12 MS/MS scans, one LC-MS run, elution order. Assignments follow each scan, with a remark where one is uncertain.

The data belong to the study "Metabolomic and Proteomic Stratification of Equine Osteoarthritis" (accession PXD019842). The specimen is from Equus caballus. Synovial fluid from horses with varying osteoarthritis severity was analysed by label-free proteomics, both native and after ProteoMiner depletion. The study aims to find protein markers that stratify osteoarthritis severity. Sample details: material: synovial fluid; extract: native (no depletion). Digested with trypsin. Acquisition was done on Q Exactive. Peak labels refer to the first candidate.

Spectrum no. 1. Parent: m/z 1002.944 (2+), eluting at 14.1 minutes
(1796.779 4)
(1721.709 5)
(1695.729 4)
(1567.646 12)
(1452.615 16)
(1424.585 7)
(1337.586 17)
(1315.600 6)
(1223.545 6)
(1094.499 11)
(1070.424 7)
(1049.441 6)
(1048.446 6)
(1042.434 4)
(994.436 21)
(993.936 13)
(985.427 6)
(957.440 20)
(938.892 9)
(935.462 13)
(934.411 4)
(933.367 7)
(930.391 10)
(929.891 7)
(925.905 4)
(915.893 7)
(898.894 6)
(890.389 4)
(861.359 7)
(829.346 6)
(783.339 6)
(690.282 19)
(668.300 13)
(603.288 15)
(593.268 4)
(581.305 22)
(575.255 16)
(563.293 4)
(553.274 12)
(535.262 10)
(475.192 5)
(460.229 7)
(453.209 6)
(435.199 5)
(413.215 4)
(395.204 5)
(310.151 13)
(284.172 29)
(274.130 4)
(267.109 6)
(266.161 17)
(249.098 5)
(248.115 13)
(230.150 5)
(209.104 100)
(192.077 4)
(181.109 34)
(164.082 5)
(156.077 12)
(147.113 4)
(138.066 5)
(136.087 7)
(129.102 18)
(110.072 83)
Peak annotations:
m/z 110.072: imm(H)
m/z 129.102: y1-H2O
m/z 147.113: y1
m/z 181.109: a2
m/z 209.104: b2
m/z 230.150: internal TK
m/z 249.098: internal EH-H2O
m/z 266.161: y2-H2O
m/z 267.109: internal EH
m/z 284.172: y2
m/z 310.151: b3
m/z 395.204: y3-H2O
m/z 413.215: y3
m/z 435.199: internal PAEH
m/z 535.262: b5-H2O
m/z 553.274: b5
m/z 563.293: y5-H2O
m/z 581.305: y5
m/z 668.300: b6
m/z 861.359: b15(2+)
m/z 890.389: y15-NH3(2+)
m/z 898.894: y15(2+)
m/z 925.905: y16-NH3(2+)
m/z 929.891: b16(2+)
m/z 930.391: b16(2+) iso1
m/z 934.411: y16(2+)
m/z 957.440: y8
m/z 993.936: p-H2O(2+)
m/z 994.436: p-NH3(2+)
m/z 1048.446: b9
m/z 1049.441: b9 iso1
m/z 1094.499: y9
m/z 1223.545: y10
m/z 1337.586: y11
m/z 1424.585: b12
m/z 1452.615: y12
m/z 1567.646: y13
m/z 1695.729: y14
m/z 1721.709: b15
m/z 1796.779: y15
Shortlist: {"HATKDDNEHPQEPAEHK plus a sodium ion in place of a proton (+21.982 Da), site not determined": "strong"}

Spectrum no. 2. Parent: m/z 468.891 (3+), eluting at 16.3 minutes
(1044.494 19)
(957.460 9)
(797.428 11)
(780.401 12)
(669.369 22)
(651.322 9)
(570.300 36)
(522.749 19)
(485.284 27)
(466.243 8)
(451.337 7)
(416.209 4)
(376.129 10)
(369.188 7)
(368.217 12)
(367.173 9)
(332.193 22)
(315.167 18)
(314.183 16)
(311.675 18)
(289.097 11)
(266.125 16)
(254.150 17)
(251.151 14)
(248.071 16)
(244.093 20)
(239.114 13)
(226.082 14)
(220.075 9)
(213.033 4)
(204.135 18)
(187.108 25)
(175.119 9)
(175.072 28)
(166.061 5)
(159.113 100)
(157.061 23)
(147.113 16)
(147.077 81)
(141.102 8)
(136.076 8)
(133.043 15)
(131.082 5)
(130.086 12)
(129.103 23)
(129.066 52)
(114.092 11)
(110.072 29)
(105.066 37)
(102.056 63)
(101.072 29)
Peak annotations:
m/z 101.072: imm(Q)
m/z 110.072: imm(H)
m/z 129.103: y1-H2O
m/z 130.086: y1-NH3
m/z 133.043: imm(C(cam))
m/z 147.077: a2
m/z 147.113: y1
m/z 157.061: b2-H2O
m/z 175.072: b2
m/z 187.108: y2-NH3
m/z 204.135: y2
m/z 220.075: internal SC[Carbamidomethyl]-CO
m/z 239.114: internal TH
m/z 244.093: b3-H2O
m/z 248.071: internal SC[Carbamidomethyl]
m/z 266.125: internal HQ
m/z 289.097: internal C[Carbamidomethyl]Q
m/z 314.183: y3-H2O
m/z 315.167: y3-NH3
m/z 332.193: y3
m/z 367.173: internal THQ
m/z 376.129: internal SC[Carbamidomethyl]Q
m/z 466.243: internal QVTH
m/z 522.749: y9(2+)
m/z 570.300: y5
m/z 669.369: y6
m/z 780.401: y7-NH3
m/z 797.428: y7
m/z 957.460: y8
m/z 1044.494: y9
Shortlist: {"SSSVSC[Carbamidomethyl]QVTHQGK": "very strong"}
Bond coverage: 9 of 12
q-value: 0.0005
Order not fixed by the main ion series: S3-V4, T9-H10

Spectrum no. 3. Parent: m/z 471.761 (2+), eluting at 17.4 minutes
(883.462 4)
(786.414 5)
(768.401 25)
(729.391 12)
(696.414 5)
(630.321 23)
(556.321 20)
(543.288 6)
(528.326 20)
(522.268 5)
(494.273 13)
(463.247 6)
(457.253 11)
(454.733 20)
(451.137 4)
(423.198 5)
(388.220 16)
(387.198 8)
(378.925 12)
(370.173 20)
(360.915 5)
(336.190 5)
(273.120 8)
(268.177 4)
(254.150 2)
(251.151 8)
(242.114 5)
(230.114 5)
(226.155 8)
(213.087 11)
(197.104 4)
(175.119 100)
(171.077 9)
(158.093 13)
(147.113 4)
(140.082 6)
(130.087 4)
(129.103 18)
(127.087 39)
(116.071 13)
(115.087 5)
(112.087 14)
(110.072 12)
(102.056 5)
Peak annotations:
m/z 112.087: imm(R-NH3)
m/z 158.093: y1-NH3
m/z 175.119: y1
m/z 213.087: internal PD
m/z 254.150: internal GVP
m/z 273.120: y2-NH3
m/z 370.173: y3-NH3
m/z 387.198: y3
m/z 457.253: b4
m/z 463.247: p-NH3(2+)
m/z 528.326: a5
m/z 543.288: y5
m/z 556.321: b5
m/z 630.321: y6
m/z 729.391: y7
m/z 768.401: b7
Shortlist: {"[Carbamidomethyl]-RVSGVPDR": "moderate"}

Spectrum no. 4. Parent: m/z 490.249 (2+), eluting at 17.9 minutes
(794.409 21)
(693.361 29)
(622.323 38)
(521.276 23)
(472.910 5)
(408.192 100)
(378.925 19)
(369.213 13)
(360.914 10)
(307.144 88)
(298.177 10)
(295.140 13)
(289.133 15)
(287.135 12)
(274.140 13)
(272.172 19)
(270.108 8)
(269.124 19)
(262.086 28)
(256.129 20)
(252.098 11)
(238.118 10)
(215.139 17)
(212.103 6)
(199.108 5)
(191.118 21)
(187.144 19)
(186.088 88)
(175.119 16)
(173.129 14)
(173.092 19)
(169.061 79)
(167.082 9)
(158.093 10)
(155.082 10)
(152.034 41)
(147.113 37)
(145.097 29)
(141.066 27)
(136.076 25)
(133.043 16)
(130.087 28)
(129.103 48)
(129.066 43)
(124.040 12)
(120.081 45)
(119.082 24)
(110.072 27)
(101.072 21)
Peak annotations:
m/z 101.072: imm(Q)
m/z 129.103: y1-H2O
m/z 130.087: y1-NH3
m/z 133.043: imm(C(cam))
m/z 145.097: internal TA-CO
m/z 147.113: y1
m/z 155.082: internal TA-H2O
m/z 158.093: a2
m/z 169.061: b2-NH3
m/z 173.092: internal TA
m/z 186.088: b2
m/z 187.144: internal TI-CO
m/z 215.139: internal TI
m/z 256.129: internal TAT-H2O
m/z 262.086: internal TC[Carbamidomethyl]
m/z 269.124: b3-H2O
m/z 270.108: b3-NH3
m/z 274.140: internal TAT
m/z 287.135: b3
m/z 289.133: y2-H2O
m/z 307.144: y2
m/z 408.192: y3
m/z 521.276: y4
m/z 622.323: y5
m/z 693.361: y6
m/z 794.409: y7
Shortlist: {"GQTATITC[Carbamidomethyl]K": "very strong"}
Bond coverage: 7 of 8
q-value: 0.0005
Order not fixed by the main ion series: G1-Q2

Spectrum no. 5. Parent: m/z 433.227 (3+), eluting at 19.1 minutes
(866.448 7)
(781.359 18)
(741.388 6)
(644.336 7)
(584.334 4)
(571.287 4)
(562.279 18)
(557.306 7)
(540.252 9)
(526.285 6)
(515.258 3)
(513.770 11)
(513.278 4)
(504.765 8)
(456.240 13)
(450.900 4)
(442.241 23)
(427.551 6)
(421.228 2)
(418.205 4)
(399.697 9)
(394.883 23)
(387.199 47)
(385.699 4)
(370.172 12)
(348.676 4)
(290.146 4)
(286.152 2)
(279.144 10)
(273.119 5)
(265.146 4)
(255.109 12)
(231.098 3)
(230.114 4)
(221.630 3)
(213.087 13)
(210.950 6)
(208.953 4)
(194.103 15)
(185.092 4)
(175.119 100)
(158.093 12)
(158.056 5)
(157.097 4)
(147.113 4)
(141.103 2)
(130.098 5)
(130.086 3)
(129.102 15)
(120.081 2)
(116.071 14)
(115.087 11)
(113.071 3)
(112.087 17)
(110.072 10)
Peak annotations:
m/z 112.087: imm(R-NH3)
m/z 129.102: internal GV-CO
m/z 157.097: internal GV
m/z 158.093: y1-NH3
m/z 175.119: y1
m/z 185.092: internal PS
m/z 194.103: y3(2+)
m/z 213.087: internal PD
m/z 273.119: y2-NH3
m/z 286.152: b4(2+)
m/z 290.146: y2
m/z 370.172: y3-NH3
m/z 387.199: y3
m/z 427.551: p-NH3(3+)
m/z 442.241: y8(2+)
m/z 456.240: b8(2+)
m/z 504.765: b9(2+)
m/z 562.279: b10(2+)
m/z 866.448: y8-NH3
Shortlist: {"[Carbamidomethyl]-DNKRPSGVPDR": "moderate", "DNK[Carbamidomethyl]RPSGVPDR": "very weak"}
The doubt is over which residue is modified.

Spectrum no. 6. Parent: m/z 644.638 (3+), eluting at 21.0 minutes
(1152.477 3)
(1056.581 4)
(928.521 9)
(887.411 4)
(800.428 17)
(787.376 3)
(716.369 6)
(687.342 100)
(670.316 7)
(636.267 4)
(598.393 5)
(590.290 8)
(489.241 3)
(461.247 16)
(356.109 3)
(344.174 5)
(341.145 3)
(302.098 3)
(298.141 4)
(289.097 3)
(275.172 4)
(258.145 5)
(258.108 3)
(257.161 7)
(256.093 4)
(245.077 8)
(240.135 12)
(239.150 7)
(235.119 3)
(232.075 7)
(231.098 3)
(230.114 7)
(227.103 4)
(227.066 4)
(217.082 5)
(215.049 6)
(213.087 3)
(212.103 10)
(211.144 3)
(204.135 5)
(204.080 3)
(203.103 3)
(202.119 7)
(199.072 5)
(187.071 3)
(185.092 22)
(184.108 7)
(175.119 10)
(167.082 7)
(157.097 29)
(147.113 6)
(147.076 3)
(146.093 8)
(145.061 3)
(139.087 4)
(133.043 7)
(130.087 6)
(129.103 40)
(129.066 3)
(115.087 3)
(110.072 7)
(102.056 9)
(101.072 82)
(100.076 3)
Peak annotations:
m/z 101.072: a1
m/z 102.056: imm(E)
m/z 129.066: b1
m/z 145.061: internal GS
m/z 175.119: y1
m/z 187.071: internal EG
m/z 199.072: internal SE-H2O
m/z 202.119: a2
m/z 203.103: internal TE-CO
m/z 211.144: internal IP
m/z 212.103: b2-H2O
m/z 213.087: internal TE-H2O
m/z 217.082: internal SE
m/z 227.066: internal ED-H2O
m/z 227.103: internal PE
m/z 230.114: b2
m/z 231.098: internal TE
m/z 245.077: internal ED
m/z 257.161: internal QK
m/z 258.108: internal EQ
m/z 298.141: internal PEA
m/z 302.098: internal DEG
m/z 341.145: b3-H2O
m/z 344.174: y6(2+)
m/z 461.247: y4
m/z 590.290: y5
m/z 670.316: y6-NH3
m/z 687.342: y6
m/z 787.376: y14(2+)
m/z 800.428: y7
m/z 928.521: y8
m/z 1056.581: y9
Shortlist: {"[Carbamidomethyl]-ATEDEGSEQKIPEATNR": "strong"}
Bond coverage: 10 of 16
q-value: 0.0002
Order not fixed by the main ion series: D4-E8, A14-N16

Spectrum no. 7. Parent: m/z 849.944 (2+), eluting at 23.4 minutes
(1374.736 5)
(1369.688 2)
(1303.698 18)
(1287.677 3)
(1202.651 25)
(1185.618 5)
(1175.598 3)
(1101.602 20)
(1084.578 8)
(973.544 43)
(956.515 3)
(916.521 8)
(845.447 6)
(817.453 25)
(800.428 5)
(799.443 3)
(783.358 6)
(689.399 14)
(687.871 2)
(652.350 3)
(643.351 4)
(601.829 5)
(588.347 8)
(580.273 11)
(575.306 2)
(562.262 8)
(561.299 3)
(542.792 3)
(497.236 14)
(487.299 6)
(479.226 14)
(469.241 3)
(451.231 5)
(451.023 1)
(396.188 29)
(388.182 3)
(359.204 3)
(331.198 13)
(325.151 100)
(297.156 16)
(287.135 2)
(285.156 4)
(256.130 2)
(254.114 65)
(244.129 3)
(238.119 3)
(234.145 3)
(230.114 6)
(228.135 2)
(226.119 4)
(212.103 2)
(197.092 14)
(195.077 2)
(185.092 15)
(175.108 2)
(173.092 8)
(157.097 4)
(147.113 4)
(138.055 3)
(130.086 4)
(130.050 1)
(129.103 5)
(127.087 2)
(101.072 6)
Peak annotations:
m/z 101.072: imm(Q)
m/z 129.103: y1-H2O
m/z 130.086: y1-NH3
m/z 147.113: y1
m/z 157.097: internal GV
m/z 173.092: internal AT
m/z 185.092: internal PS
m/z 197.092: b2
m/z 212.103: internal TQ-H2O
m/z 226.119: a3
m/z 228.135: internal VQ
m/z 230.114: internal TQ
m/z 234.145: y2
m/z 244.129: internal AAT
m/z 254.114: b3
m/z 285.156: internal QGV
m/z 287.135: internal TQG
m/z 297.156: a4
m/z 325.151: b4
m/z 331.198: y3
m/z 359.204: internal TTR
m/z 388.182: internal TTQG
m/z 396.188: b5
m/z 469.241: a6
m/z 479.226: b6-H2O
m/z 487.299: y4
m/z 497.236: b6
m/z 542.792: y10-NH3(2+)
m/z 580.273: b7-H2O
m/z 588.347: y5
m/z 601.829: y11(2+)
m/z 643.351: y12-H2O(2+)
m/z 652.350: y12(2+)
m/z 687.871: y13(2+)
m/z 689.399: y6
m/z 783.358: b9
m/z 799.443: y7-H2O
m/z 800.428: y7-NH3
m/z 817.453: y7
m/z 916.521: y8
m/z 956.515: y9-NH3
m/z 973.544: y9
m/z 1084.578: y10-NH3
m/z 1101.602: y10
m/z 1185.618: y11-NH3
m/z 1202.651: y11
m/z 1303.698: y12
m/z 1374.736: y13
Shortlist: {"VN[Ammonia-loss]GAATTQGVQTTRPSK": "moderate"}

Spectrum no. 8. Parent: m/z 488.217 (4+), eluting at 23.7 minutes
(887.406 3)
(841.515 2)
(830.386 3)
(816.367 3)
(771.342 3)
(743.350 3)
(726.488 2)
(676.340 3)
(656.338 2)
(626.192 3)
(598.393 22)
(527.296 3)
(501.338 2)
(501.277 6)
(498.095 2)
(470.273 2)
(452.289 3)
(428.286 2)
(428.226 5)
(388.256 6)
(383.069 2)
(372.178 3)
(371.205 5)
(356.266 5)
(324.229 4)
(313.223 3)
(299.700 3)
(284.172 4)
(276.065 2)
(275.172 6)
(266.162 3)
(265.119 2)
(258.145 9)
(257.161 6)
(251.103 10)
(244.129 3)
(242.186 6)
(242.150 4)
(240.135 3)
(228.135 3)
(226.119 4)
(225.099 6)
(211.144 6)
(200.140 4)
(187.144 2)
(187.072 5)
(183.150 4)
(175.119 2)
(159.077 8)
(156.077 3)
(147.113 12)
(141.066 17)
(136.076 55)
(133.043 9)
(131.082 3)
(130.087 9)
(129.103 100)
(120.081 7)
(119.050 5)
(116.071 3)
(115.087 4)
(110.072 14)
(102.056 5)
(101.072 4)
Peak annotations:
m/z 102.056: imm(E)
m/z 110.072: imm(H)
m/z 129.103: y1-H2O
m/z 130.087: y1-NH3
m/z 133.043: imm(C(cam))
m/z 136.076: imm(Y)
m/z 147.113: y1
m/z 159.077: a2
m/z 187.072: b2
m/z 266.162: y2-H2O
m/z 284.172: y2
m/z 371.205: y3
m/z 470.273: y4
m/z 656.338: y5
m/z 816.367: y6
m/z 887.406: y7
Shortlist: {"ADYEAHNVYAC[Carbamidomethyl]E[Carbamidomethyl]VSHK": "moderate"}

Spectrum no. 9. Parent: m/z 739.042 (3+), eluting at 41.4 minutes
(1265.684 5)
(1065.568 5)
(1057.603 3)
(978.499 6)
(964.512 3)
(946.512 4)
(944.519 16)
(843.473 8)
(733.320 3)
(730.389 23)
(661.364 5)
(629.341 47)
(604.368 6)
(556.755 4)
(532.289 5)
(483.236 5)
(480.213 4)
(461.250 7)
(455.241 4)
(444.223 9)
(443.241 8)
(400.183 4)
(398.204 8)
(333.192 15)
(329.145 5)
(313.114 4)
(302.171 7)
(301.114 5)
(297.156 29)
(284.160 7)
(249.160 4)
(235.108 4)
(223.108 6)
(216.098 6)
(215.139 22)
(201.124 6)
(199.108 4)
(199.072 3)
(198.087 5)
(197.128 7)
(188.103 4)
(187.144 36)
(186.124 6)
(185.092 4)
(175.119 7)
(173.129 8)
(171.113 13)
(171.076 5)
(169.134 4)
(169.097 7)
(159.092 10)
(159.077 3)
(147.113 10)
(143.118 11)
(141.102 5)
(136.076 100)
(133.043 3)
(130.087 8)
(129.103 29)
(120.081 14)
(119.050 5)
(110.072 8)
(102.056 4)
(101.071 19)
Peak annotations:
m/z 101.071: a1
m/z 129.103: y1-H2O
m/z 130.087: y1-NH3
m/z 136.076: imm(Y)
m/z 141.102: internal PA-CO
m/z 147.113: y1
m/z 159.077: internal AS
m/z 159.092: imm(W)
m/z 169.097: internal PA
m/z 171.113: internal TP-CO
m/z 186.124: internal GK
m/z 187.144: internal LT-CO
m/z 188.103: a2
m/z 197.128: internal LT-H2O
m/z 198.087: b2-H2O
m/z 199.072: b2-NH3
m/z 199.108: internal TP
m/z 215.139: internal LT
m/z 216.098: b2
m/z 235.108: internal YA
m/z 297.156: internal PAQ
m/z 313.114: b3-H2O
m/z 333.192: y2
m/z 398.204: internal TPAQ
m/z 443.241: y3-H2O
m/z 444.223: y3-NH3
m/z 461.250: y3
m/z 483.236: internal PAQW
m/z 532.289: y4
m/z 629.341: y5
m/z 730.389: y6
m/z 733.320: b7-NH3
m/z 843.473: y7
m/z 944.519: y8
m/z 1057.603: y9
Shortlist: {"QSN[Deamidated]GKYAASSYLTLTPAQWK": "moderate"}

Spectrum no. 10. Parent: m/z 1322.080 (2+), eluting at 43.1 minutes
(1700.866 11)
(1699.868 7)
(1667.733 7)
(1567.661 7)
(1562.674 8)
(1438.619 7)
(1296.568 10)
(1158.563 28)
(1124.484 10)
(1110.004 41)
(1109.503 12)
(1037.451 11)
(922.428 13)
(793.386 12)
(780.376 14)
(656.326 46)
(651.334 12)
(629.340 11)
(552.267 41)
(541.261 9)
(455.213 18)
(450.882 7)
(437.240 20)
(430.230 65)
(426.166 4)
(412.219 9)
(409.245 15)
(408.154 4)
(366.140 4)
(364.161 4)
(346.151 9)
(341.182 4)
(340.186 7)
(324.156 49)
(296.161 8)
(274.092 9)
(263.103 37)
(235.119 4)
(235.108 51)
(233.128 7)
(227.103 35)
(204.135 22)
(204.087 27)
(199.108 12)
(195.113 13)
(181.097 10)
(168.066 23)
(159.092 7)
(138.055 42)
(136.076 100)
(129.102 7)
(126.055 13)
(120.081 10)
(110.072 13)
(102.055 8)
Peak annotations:
m/z 102.055: imm(E)
m/z 110.072: imm(H)
m/z 120.081: imm(F)
m/z 129.102: y1-H2O
m/z 136.076: imm(Y)
m/z 159.092: imm(W)
m/z 195.113: internal PP
m/z 199.108: internal PE-CO
m/z 204.135: y2
m/z 227.103: internal PE
m/z 235.108: a2
m/z 235.119: internal HP
m/z 263.103: b2
m/z 324.156: internal PPE
m/z 340.186: internal PEI
m/z 346.151: internal EHP-H2O
m/z 364.161: internal EHP
m/z 408.154: b3-H2O
m/z 412.219: y4-H2O
m/z 426.166: b3
m/z 430.230: y4
m/z 437.240: internal PPEI
m/z 455.213: internal PEID
m/z 541.261: y5-H2O
m/z 552.267: internal PPEID
m/z 651.334: internal PPEIDV
m/z 656.326: y6
m/z 793.386: y7
m/z 922.428: y8
m/z 1037.451: y9
m/z 1109.503: y19(2+)
m/z 1124.484: y10
m/z 1438.619: y12
m/z 1567.661: y13
Shortlist: {"DFYPPEIDVEWQSN[Deamidated]EHPEPEGK": "very strong"}
Bond coverage: 11 of 21
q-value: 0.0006
Order not fixed by the main ion series: D1-F2, P4-V9, W11-Q12, P17-E18, P19-E20, G21-K22

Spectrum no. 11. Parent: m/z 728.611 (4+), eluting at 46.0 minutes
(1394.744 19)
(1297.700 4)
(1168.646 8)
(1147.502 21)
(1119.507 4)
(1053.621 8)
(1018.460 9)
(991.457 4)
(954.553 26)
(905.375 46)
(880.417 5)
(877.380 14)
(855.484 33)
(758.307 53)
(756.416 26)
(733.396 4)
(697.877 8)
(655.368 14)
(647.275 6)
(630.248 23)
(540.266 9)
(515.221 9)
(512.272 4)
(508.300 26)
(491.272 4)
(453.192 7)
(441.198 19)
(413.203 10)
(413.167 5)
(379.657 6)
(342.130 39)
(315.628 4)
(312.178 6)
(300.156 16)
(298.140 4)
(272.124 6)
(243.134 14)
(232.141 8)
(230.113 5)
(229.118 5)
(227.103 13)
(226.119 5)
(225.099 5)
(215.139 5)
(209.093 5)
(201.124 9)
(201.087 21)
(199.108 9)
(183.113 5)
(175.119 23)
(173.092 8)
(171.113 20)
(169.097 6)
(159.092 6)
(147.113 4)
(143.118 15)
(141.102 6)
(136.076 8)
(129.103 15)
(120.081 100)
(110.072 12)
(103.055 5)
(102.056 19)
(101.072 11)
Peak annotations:
m/z 101.072: imm(Q)
m/z 102.056: imm(E)
m/z 110.072: imm(H)
m/z 120.081: imm(F)
m/z 141.102: internal AP-CO
m/z 143.118: internal VA-CO
m/z 169.097: internal AP
m/z 171.113: internal VA
m/z 173.092: internal AE-CO
m/z 175.119: y1
m/z 183.113: internal VT-H2O
m/z 199.108: internal PE-CO
m/z 201.087: internal AE
m/z 201.124: internal VT
m/z 209.093: internal PE-H2O
m/z 215.139: internal LE-CO
m/z 227.103: internal PE
m/z 229.118: internal EV
m/z 243.134: internal LE
m/z 272.124: internal AEA
m/z 298.140: internal EAP
m/z 300.156: internal EVA
m/z 312.178: y2
m/z 315.628: b5(2+)
m/z 342.130: internal PED
m/z 379.657: b6(2+)
m/z 413.167: internal APED
m/z 441.198: internal PEDV
m/z 453.192: b7(2+)
m/z 491.272: y4-NH3
m/z 508.300: y4
m/z 515.221: b4
m/z 540.266: internal PEDVV
m/z 630.248: b5
m/z 655.368: y5
m/z 697.877: y12(2+)
m/z 733.396: y13(2+)
m/z 756.416: y6
m/z 758.307: b6
m/z 855.484: y7
m/z 877.380: a7
m/z 905.375: b7
m/z 954.553: y8
m/z 1018.460: b8
m/z 1053.621: y9
m/z 1119.507: a9
m/z 1147.502: b9
m/z 1168.646: y10
m/z 1297.700: y11
m/z 1394.744: y12
Shortlist: {"[Carbamidomethyl]-REGDDQFLEVAEAPEDVVVTFPVHR": "weak", "RE[Carbamidomethyl]GDDQFLEVAEAPEDVVVTFPVHR": "very weak"}
The doubt is over which residue is modified.

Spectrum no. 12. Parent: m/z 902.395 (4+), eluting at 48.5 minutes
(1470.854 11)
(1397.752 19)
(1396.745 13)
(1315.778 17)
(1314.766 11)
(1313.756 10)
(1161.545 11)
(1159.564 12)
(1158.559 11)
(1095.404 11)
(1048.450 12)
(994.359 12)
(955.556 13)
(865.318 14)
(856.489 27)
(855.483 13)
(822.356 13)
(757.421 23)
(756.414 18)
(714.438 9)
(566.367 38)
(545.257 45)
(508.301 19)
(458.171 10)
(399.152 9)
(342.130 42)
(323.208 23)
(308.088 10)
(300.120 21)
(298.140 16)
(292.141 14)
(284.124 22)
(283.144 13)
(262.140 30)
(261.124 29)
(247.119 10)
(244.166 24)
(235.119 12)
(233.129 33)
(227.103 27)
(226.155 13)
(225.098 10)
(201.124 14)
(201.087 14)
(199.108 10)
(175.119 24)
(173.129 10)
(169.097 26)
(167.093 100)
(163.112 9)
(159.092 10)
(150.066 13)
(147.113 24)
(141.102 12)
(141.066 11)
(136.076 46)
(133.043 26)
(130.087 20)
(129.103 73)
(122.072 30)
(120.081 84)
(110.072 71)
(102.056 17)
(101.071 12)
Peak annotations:
m/z 102.056: imm(E)
m/z 110.072: imm(H)
m/z 120.081: imm(F)
m/z 129.103: y1-H2O
m/z 130.087: y1-NH3
m/z 133.043: imm(C(cam))
m/z 136.076: imm(Y)
m/z 147.113: y1
m/z 167.093: a1
m/z 262.140: y2
m/z 284.124: internal GPE
m/z 292.141: b2
m/z 399.152: internal PADD
m/z 545.257: y5
m/z 822.356: b6
m/z 865.318: y7
m/z 994.359: y8
m/z 1048.450: b8
m/z 1095.404: y9
m/z 1161.545: b9
Shortlist: {"H[Carbamidomethyl]PYFYGPELLFHAEEYKADFTEC[Carbamidomethyl]C[Carbamidomethyl]PADDK": "very weak"}